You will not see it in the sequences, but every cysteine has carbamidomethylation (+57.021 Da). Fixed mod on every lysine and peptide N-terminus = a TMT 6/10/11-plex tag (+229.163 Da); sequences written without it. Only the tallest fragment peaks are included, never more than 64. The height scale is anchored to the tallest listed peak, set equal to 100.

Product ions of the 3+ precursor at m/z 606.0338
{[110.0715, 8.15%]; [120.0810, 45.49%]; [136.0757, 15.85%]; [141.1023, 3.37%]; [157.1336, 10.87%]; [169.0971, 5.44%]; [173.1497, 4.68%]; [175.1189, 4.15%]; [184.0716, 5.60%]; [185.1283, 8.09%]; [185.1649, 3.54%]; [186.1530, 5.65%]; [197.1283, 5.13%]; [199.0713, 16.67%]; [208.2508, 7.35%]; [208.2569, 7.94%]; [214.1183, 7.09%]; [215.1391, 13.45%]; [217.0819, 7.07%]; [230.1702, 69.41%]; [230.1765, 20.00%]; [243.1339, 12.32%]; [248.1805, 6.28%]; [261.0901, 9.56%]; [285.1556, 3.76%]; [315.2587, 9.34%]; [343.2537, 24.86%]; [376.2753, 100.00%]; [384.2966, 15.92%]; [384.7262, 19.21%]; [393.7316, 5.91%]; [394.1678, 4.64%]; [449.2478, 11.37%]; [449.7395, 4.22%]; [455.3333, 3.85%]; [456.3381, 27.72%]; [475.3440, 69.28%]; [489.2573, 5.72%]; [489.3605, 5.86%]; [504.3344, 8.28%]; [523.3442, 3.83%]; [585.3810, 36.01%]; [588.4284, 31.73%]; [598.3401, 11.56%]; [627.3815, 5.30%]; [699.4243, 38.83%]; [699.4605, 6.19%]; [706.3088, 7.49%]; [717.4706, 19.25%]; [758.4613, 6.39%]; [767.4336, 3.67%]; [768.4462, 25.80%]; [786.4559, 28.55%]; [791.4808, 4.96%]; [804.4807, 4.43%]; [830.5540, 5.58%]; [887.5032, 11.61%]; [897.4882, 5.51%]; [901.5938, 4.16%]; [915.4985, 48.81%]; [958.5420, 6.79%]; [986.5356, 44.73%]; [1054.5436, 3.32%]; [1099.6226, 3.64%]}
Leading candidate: ILENSEALELVK
Assignment confidence: high
Modified residues: only the fixed ones | Formula: C76[13C]8H144N16[15N]2O25 | Theoretical neutral mass: 1815.0759 Da | Precursor mass error: +2.0 ppm | Cleavages seen: 11 of 11 | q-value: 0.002 | From protein: Gamma-enolase (ENO2, P09104) | Residues: 217-228 | Taxon: Homo sapiens | Neutral mass: 1815.080 Da | Order not fixed by the main ion series: none
Ion assignments: 157.1336: internal-AL-28 | 185.1283: internal-AL | 199.0713: internal-SE-18 | 215.1391: internal-LE-28 | 217.0819: internal-SE | 230.1702: cleaved tag | 243.1339: internal-LE | 315.2587: a1 | 343.2537: b1 | 376.2753: y1 | 456.3381: b2 | 475.3440: y2 | 585.3810: b3 | 588.4284: y3 | 699.4243: b4 | 699.4605: y4-18 | 717.4706: y4 | 758.4613: a5 | 768.4462: b5-18 | 786.4559: b5 | 830.5540: y5 | 887.5032: a6 | 897.4882: b6-18 | 901.5938: y6 | 915.4985: b6 | 958.5420: a7 | 986.5356: b7 | 1099.6226: b8

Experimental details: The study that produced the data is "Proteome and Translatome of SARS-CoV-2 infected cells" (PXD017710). Taxonomy: Homo sapiens. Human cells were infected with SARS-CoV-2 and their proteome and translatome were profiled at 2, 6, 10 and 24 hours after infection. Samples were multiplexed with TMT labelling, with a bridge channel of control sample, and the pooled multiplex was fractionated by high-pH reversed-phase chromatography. The sample: run type: fraction series; material: cells; fraction: 4. Proteins were cut into peptides with trypsin. Acquisition: HCD on Q Exactive HF.